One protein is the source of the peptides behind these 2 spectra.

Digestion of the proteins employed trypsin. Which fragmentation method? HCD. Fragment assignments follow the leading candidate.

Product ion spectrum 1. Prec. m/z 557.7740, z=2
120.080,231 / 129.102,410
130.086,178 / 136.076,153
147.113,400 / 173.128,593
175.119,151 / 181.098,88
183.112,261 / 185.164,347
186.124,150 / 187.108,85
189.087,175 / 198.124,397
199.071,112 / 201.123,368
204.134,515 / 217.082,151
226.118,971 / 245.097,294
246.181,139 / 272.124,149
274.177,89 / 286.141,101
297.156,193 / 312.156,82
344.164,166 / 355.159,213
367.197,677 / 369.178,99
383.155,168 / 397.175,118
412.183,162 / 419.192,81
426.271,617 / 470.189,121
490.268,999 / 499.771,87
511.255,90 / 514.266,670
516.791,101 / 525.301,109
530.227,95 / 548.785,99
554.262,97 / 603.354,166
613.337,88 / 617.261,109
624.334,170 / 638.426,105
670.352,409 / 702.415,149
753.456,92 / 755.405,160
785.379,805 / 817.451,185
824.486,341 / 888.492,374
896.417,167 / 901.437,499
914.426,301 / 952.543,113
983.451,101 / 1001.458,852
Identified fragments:
  147.113 y1 +K
  204.134 y2 +G
  367.197 y3 +Y
  514.266 y4 +F
  613.337 y5 +V
  670.352 y6 +G
  785.379 y7 +N[Deamidated]
  914.426 y8 +E
  1001.458 y9 +S
  201.123 b2 +IS
  129.102 y1-H2O
  130.086 y1-NH3
  186.124 y2-H2O
  187.108 y2-NH3
  896.417 y8-H2O
  983.451 y9-H2O
  183.112 b2-H2O
  312.156 b3-H2O
  173.128 a2
  189.087 int(SE-CO)
  199.071 int(SE-H2O)
  217.082 int(SE)
  272.124 int(N[Deamidated]GV)
  419.192 int(N[Deamidated]GVF)
  120.080 immonium F
  136.076 immonium Y
Candidate peptides:
* ISEN[Deamidated]GVFYGK | 0.99

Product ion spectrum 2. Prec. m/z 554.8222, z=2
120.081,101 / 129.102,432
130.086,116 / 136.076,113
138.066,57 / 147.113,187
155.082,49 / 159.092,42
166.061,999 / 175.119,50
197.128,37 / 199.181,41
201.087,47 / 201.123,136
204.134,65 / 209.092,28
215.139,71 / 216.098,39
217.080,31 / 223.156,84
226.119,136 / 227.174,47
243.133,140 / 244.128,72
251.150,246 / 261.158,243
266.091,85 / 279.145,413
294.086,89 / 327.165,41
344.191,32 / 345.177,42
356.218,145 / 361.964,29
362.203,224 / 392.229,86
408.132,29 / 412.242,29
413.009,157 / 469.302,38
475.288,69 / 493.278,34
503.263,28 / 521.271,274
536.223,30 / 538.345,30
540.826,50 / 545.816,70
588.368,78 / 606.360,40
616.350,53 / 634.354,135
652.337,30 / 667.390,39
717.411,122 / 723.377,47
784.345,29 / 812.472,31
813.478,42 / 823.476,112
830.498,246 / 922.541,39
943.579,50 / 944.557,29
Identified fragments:
  147.113 y1 +K
  261.158 y2 +N
  362.203 y3 +T
  475.288 y4 +I
  588.368 y5 +L
  717.411 y6 +E
  830.498 y7 +L
  943.579 y8 +I
  166.061 b1 +[Formyl]-H
  279.145 b2 +I
  392.229 b3 +L
  521.271 b4 +E
  634.354 b5 +L
  129.102 y1-H2O
  130.086 y1-NH3
  244.128 y2-NH3
  344.191 y3-H2O
  345.177 y3-NH3
  813.478 y7-NH3
  503.263 b4-H2O
  616.350 b5-H2O
  138.066 a1
  251.150 a2
  493.278 a4
  606.360 a5
  545.816 prec-H2O²⁺
  197.128 int(IT-H2O)
  199.181 int(IL-CO)
  215.139 int(IT)
  216.098 int(TN)
  227.174 int(IL)
  243.133 int(LE)
  356.218 int(ILE)
  469.302 int(ILEL)
Candidate peptides:
* [Formyl]-HILELITNK | 0.90

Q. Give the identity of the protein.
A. 50S ribosomal protein L9, chloroplastic (rpl9, A0A6B7IIG3, Scytosiphon promiscuus).

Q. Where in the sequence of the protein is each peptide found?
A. ISENGVFYGK (89-98), HILELITNK (103-111).

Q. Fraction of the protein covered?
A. Residues covered: 19; residues in the protein: 155; coverage: 12%.